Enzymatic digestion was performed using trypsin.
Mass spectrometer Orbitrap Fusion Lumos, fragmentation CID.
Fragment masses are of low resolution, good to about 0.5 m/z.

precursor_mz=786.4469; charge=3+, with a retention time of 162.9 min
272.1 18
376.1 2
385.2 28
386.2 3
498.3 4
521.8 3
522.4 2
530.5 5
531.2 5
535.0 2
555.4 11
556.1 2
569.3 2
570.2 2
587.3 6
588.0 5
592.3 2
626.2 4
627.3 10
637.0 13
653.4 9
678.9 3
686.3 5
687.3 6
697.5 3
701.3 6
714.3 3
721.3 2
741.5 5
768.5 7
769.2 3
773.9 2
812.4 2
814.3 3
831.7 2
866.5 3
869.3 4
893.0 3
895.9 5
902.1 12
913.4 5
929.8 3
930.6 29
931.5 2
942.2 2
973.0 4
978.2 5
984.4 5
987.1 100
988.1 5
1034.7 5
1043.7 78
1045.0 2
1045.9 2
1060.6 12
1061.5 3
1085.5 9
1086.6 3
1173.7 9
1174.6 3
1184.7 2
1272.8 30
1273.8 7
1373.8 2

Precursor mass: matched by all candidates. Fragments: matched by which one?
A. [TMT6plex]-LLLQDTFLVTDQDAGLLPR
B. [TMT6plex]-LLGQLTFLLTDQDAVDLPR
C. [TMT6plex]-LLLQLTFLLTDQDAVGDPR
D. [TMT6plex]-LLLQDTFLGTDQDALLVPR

Option A. Counting the matched b and y ions gives 19 for A, 3 for B, 4 for C and 9 for D.

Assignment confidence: almost certain
Peak identities: y2 at 272.1; y3 at 385.2; y3 M+1 at 386.2; y4 at 498.3; y5 at 555.4; y6 at 626.2; b9++ at 637.0; b10++ at 687.3; b4 at 697.5; y7 at 741.5; b13++ at 866.5; y8 at 869.3; b14-H2O++ at 893.0; b14++ at 902.1; b6 at 913.4; b15++ at 930.6; b16-H2O++ at 978.2; y9 at 984.4; b16++ at 987.1; b17-H2O++ at 1034.7; b17++ at 1043.7; b7 at 1060.6; b7 M+1 at 1061.5; y10 at 1085.5; y10 M+1 at 1086.6; b8 at 1173.7; b8 M+1 at 1174.6; y11 at 1184.7; b9 at 1272.8; b9 M+1 at 1273.8; b10 at 1373.8